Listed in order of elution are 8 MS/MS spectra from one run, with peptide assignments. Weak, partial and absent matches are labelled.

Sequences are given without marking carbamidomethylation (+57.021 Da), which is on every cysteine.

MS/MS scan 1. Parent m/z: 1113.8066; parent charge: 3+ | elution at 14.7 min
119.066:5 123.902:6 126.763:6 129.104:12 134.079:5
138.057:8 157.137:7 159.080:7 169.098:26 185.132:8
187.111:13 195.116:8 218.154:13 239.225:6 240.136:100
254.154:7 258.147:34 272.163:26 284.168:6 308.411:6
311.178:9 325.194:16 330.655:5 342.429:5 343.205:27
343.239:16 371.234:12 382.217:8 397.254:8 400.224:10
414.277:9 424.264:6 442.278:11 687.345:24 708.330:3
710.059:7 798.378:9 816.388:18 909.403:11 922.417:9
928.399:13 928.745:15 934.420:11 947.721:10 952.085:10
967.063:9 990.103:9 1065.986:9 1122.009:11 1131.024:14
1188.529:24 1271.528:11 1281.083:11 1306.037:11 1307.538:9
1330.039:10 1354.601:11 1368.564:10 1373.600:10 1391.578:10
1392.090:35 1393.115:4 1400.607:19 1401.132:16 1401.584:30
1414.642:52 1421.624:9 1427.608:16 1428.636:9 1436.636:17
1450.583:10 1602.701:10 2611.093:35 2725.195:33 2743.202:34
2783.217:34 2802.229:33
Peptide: VSALAGPS(ph)SDDENEEESKPEKEDEPQEDAK, probability 50%; else VSALAGPSS(ph)DDENEEESKPEKEDEPQEDAK, probability 40%
From protein: E3 ubiquitin-protein ligase HECTD1 (Hectd1, Q69ZR2)
Location: 625-654
Taxon: Mus musculus
Precursor neutral mass: 3338.398 Da
Assignments (first sequence):
b3-H2O 240.136
y12 1414.642
b3 258.147
y24-H3PO4 2743.202
internal-SALA 343.205
b2-H2O 169.098
internal-SAL 272.163
y6 687.345
y25-H3PO4++ 1400.607
y7 816.388
a4 343.239
b2 187.111
y2 218.154
b4 371.234
y1-H2O 129.104
b5 442.278
y19-NH3++ 1122.009
b14-H3PO4 1354.601
y7-H2O 798.378
y18++ 1065.986
a5 414.277
internal-SAL-H2O 254.154
b5-H2O 424.264

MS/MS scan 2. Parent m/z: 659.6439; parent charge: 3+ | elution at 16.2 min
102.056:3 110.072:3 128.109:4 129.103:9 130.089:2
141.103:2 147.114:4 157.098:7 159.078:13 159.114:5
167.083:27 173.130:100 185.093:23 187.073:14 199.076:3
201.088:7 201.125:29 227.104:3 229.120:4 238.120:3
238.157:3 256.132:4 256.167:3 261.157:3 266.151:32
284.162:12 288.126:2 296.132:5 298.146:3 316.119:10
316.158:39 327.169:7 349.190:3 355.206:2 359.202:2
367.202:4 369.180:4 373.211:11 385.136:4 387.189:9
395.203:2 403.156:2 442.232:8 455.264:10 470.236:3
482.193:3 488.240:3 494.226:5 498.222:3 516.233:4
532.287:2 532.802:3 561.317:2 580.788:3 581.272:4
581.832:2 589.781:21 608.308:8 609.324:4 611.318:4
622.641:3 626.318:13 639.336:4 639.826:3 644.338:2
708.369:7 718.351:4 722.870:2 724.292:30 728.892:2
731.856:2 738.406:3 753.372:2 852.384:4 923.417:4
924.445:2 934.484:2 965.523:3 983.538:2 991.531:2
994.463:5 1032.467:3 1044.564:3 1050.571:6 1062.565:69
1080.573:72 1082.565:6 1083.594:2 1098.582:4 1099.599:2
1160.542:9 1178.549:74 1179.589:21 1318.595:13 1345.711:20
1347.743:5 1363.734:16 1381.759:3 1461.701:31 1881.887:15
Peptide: SLDAEPSVPSAAKPSS(ph)PEK, probability 85%
From protein: Pogo transposable element with ZNF domain (Pogz, Q8BZH4)
Location: 407-425
Taxon: Mus musculus
Precursor neutral mass: 1975.910 Da
Assignments:
a2 173.130
y11 1178.549
y11-H3PO4 1080.573
internal-PSV-H2O 266.151
y14 1461.701
y6 724.292
b2 201.125
internal-PS-H2O 167.083
internal-PS 185.093
y11++ 589.781
y14-H3PO4 1363.734
internal-DA 187.073
internal-SA 159.078
y6-H3PO4 626.318
internal-PSV 284.162
y3 373.211
internal-PSAAK 455.264
b4 387.189
y1-H2O 129.103
y11-H2O 1160.542
y4-H3PO4 442.232
internal-PSAA 327.169
internal-AE 201.088
internal-PS-CO 157.098
y9 994.463
internal-LD 229.120
y8 923.417
y7 852.384
internal-PSA 256.132
y1 147.114
b5 516.233
y11-NH3++ 581.272
b4-H2O 369.180
immonium E 102.056
a5 488.240
b5-H2O 498.222
internal-EP 227.104
internal-PSA-H2O 238.120

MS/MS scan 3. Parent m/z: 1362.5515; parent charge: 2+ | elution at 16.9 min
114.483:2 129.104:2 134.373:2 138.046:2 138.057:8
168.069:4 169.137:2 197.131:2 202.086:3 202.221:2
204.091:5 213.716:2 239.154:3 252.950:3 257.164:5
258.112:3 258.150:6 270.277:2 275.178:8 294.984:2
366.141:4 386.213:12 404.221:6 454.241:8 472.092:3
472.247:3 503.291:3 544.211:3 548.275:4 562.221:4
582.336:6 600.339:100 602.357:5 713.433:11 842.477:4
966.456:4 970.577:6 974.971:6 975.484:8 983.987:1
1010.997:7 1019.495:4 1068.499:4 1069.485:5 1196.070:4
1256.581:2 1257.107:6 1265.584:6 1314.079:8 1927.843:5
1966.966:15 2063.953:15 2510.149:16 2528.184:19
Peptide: SNSSDAPGEES(ph)SS(ph)ETEKEIPVEQK, probability 20%; else SNSSDAPGEESS(ph)S(ph)ETEKEIPVEQK, probability 20%; else SNSSDAPGEES(ph)S(ph)SETEKEIPVEQK, probability 15%; else SNSSDAPGEESSS(ph)ET(ph)EKEIPVEQK, probability 10%
Precursor neutral mass: 2723.088 Da
Assignments (first sequence):
y3-H2O 386.213
y6 713.433
internal-PVEQ 454.241
y2 275.178
y8 970.577
y2-NH3 258.150
y5-H2O 582.336
y3 404.221
y2-H2O 257.164
y7 842.477
y19-H3PO4++ 1068.499
b6 562.221
b2 202.086
b6-H2O 544.211
y4 503.291
y1-H2O 129.104

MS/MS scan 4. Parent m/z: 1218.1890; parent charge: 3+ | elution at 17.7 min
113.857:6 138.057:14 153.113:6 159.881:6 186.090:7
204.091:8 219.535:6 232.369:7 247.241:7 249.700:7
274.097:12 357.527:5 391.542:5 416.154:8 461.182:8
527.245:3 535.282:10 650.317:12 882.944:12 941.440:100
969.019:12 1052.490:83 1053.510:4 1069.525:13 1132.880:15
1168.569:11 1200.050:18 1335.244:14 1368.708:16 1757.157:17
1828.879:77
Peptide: GQNGEDLSTGGAS(ph)PSAEGEPM(ox)SESLVQPGHDSEATK, probability 40%; else GQNGEDLS(ph)TGGASPSAEGEPM(ox)SESLVQPGHDSEATK, probability 10%; else GQNGEDLST(ph)GGASPSAEGEPM(ox)SESLVQPGHDSEATK, probability 5%
Precursor neutral mass: 3651.545 Da
Assignments (first sequence):
y9 941.440
y10-NH3 1052.490
y17 1828.879
y23++ 1200.050
y13 1368.708
y6 650.317
y11 1168.569
y5 535.282
b2 186.090

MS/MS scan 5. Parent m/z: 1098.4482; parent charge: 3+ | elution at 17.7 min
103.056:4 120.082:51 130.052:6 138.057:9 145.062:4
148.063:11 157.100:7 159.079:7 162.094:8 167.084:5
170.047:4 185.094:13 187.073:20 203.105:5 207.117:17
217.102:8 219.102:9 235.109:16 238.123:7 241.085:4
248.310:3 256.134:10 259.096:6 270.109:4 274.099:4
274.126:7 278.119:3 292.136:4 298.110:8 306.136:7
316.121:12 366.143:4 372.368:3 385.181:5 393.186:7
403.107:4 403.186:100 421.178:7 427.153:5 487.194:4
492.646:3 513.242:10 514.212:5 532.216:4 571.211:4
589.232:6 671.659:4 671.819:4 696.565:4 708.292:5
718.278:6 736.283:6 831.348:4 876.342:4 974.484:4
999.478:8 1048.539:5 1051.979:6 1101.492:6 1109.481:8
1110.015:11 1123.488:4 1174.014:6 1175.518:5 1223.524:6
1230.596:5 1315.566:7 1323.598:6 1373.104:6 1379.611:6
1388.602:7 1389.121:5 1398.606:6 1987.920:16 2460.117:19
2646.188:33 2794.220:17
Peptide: FSGEEGEIEDDES(ph)GTENREEKDSLQPSAE, probability 55%; else FSGEEGEIEDDESGT(ph)ENREEKDSLQPSAE, probability 30%
From protein: Thyroid hormone receptor-associated protein 3 (Thrap3, Q569Z6)
Location: 923-951
Taxon: Mus musculus
Precursor neutral mass: 3292.323 Da
Assignments (first sequence):
y4 403.186
immonium F 120.082
y24-H3PO4 2646.188
y22-H3PO4 2460.117
a2 207.117
y18-H3PO4 1987.920
b2 235.109
y1 148.063
y5-H2O 513.242
y2 219.102
b2-H2O 217.102
y20-H3PO4++ 1109.481
b3-H2O 274.126
y3 306.136
b4 421.178
b7-H2O 718.278
y21-H3PO4++ 1174.014
y24-H3PO4++ 1323.598
b7 736.283
b6-H2O 589.232
y1-H2O 130.052
y19-H3PO4++ 1051.979
y4-H2O 385.181
a7 708.292
y5-NH3 514.212
y9 974.484
b5-H2O 532.216
b8-H2O 831.348
b3 292.136

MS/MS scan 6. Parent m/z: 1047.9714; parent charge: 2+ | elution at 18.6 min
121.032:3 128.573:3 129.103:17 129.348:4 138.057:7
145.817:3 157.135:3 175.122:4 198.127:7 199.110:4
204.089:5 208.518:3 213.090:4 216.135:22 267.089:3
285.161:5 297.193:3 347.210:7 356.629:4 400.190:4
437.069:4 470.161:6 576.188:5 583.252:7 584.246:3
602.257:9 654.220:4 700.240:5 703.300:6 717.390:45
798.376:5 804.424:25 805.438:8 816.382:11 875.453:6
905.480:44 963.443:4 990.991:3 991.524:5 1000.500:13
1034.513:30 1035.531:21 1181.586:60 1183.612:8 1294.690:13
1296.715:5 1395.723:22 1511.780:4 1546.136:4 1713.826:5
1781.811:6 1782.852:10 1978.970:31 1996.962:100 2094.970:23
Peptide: SKS(ph)DSDTLFETSPSSVATR, probability 80%; else SKSDS(ph)DTLFETSPSSVATR, probability 15%
From protein: DNA (cytosine-5)-methyltransferase (Dnmt1, Q3UHZ3)
Location: 138-156
Taxon: Mus musculus
Precursor neutral mass: 2093.928 Da
Assignments (first sequence):
y11 1181.586
y7 717.390
y9 905.480
y10 1034.513
y8 804.424
y13 1395.723
b2 216.135
y12 1294.690
b8-H3PO4 816.382
b2-H2O 198.127
y3 347.210
y17-H3PO4 1781.811
b7-H3PO4 703.300
b3-H3PO4 285.161
b9-H3PO4 963.443
y1 175.122
b2-NH3 199.110
b4-H3PO4 400.190

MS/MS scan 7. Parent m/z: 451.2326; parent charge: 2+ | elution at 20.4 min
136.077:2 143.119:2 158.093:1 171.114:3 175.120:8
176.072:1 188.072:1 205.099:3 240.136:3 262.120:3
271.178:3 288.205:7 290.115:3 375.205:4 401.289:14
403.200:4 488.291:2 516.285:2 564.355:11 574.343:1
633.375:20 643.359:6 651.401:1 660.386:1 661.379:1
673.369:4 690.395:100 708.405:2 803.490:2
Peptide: LGS(ph)YLIR, probability 99%
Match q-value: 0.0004
From protein: Nuclear autoantigen Sp-100 (Sp100, O35892)
Location: 336-342
Taxon: Mus musculus
Precursor neutral mass: 900.451 Da
Assignments:
y6-H3PO4 690.395
y5-H3PO4 633.375
y3 401.289
y4 564.355
y1 175.120
y2 288.205
b4-H3PO4 403.200
b2 171.114
y2-NH3 271.178
b3-H3PO4 240.136
b5-H3PO4 516.285
a2 143.119
immonium Y 136.077
y1-NH3 158.093

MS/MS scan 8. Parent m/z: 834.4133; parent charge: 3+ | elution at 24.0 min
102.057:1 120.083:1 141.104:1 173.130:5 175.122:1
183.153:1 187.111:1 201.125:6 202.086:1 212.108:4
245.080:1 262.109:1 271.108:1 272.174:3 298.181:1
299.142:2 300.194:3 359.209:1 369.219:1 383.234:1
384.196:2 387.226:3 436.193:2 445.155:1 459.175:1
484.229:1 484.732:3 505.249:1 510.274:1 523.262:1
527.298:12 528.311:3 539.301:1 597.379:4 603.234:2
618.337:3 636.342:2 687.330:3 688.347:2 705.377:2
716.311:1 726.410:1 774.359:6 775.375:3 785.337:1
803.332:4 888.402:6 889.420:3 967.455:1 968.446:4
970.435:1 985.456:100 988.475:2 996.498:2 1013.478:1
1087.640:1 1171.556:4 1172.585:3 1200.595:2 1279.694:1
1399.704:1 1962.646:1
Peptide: SLVSPIPS(ph)PTGTISVPNSCPASPR, probability 70%; else SLVSPIPSPTGT(ph)ISVPNSCPASPR, probability 15%; else SLVSPIPSPT(ph)GTISVPNSCPASPR, probability 10%; else SLVS(ph)PIPSPTGTISVPNSCPASPR, probability 5%
From protein: Forkhead box protein K1 (Foxk1, P42128)
Location: 222-245
Taxon: Mus musculus
Precursor neutral mass: 2500.218 Da
Assignments (first sequence):
y9 985.456
y5 527.298
b2 201.125
y7 774.359
y8 888.402
a2 173.130
y9-NH3 968.446
y11 1171.556
b3 300.194
y6 687.330
y2 272.174
b4 387.226
y8-NH3++ 436.193
y9-H2O 967.455
b4-H2O 369.219
y9-H2O++ 484.229
b14-H2O 1399.704
internal-VS 187.111
internal-NS 202.086
y3 359.209
y1 175.122
y5-NH3 510.274

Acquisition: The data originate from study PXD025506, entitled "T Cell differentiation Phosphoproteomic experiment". The sample was prepared from Mus musculus. Sample conditions: strain: D10.G4.1 T cell line; material: CD4+ T cells; time: 10 min; medium: RPMI 1640 with 10% fetal bovine serum and IL-2; extract: Fe-NTA phosphopeptide enrichment of tryptic digest. Enzymatic digestion was performed using trypsin. The instrument used was Q Exactive HF.